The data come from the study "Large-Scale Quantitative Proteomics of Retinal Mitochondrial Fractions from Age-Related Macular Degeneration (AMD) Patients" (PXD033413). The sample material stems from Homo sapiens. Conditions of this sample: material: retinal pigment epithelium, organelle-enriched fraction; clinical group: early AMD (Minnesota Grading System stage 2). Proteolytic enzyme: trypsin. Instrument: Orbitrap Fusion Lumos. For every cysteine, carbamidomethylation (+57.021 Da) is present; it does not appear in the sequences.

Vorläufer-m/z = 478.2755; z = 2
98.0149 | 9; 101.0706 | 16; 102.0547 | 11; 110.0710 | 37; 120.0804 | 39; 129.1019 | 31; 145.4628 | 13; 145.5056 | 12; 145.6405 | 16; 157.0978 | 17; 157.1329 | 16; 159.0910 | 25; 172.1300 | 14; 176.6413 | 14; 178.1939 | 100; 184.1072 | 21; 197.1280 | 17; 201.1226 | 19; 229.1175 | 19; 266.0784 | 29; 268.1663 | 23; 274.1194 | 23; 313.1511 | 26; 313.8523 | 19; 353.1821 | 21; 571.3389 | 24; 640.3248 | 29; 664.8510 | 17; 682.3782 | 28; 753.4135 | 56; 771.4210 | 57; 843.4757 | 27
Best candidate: TPSVSAPLAL, 60%
Precursor neutral mass: 954.536 Da
Fragment ions:
753.4135	b(8)
640.3248	b(7)
571.3389	y(6)